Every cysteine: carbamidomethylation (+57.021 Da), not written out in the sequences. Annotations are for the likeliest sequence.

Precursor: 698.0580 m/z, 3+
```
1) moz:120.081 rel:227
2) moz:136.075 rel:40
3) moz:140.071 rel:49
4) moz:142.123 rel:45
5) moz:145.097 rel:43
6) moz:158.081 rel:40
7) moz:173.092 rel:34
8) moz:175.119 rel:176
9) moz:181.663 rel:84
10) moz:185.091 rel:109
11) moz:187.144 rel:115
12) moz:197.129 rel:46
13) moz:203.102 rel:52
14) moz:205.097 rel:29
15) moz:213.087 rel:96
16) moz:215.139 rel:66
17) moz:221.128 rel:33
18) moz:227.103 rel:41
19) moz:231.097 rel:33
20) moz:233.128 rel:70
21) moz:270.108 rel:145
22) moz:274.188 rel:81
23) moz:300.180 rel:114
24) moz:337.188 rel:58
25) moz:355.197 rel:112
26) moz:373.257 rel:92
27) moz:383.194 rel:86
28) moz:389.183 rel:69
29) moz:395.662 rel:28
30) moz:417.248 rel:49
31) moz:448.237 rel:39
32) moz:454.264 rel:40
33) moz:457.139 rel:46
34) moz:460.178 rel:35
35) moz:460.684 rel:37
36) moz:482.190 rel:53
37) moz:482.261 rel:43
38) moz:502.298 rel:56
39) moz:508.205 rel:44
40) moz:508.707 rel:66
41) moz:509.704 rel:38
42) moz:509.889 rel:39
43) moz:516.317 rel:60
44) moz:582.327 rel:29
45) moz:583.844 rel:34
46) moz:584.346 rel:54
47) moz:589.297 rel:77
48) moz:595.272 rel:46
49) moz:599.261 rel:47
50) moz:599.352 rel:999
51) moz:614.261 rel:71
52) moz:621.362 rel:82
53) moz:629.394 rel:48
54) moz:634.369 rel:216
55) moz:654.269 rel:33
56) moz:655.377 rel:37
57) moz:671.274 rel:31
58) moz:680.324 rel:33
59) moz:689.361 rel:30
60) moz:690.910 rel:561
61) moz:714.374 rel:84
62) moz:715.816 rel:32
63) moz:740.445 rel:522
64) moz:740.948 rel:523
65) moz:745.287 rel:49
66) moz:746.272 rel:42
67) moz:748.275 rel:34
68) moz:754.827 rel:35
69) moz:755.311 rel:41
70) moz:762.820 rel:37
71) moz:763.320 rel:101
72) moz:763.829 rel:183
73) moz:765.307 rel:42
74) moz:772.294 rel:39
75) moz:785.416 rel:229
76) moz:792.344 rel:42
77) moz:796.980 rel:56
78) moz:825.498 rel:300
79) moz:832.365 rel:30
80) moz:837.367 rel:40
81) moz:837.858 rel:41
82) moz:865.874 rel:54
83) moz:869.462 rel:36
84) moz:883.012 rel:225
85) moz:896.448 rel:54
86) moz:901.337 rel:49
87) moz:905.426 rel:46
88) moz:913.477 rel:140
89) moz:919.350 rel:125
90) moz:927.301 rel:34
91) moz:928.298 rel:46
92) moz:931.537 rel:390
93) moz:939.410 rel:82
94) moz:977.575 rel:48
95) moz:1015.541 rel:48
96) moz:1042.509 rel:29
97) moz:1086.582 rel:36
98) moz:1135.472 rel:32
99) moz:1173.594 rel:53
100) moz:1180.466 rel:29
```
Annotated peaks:
* 175.119 = y1 +R
* 583.844 = y10++
* 634.369 = y11++ +T
* 690.910 = y12++ +I
* 740.445 = y13++ +V
* 796.980 = y14++ +L
* 825.498 = y15++ +G
* 883.012 = y16++ +D
* 931.537 = y17++ +P
* 621.362 = y17+++
* 231.097 = b2 +ET
* 977.575 = y8-NH3
* 213.087 = b2-H2O
* 482.190 = b5-H2O
* 595.272 = b6-H2O
* 203.102 = a2
* 270.108 = PDG internal
* 383.194 = PDGL internal
* 482.261 = PDGLV internal
* 740.948 = y13++ isotope
Suggested sequence: ETPDGLVITATPLRPGIWR
Confidence: confident
Matched intensity: 39% | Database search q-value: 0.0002 | Species: Mycobacterium tuberculosis | Residues the ladder does not order: E1-T2, A10-W18
Likely also present: TALFDTSASLAEQELVAQAK, charge 3, m/z 698.37; its peaks: b2 173.092, y4 417.248, y5 516.317, y6 629.394, y9 1015.541, y10 1086.582

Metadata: Organism: Mycobacterium tuberculosis H37Rv. Protease for the digest: trypsin. Recorded on Orbitrap Eclipse.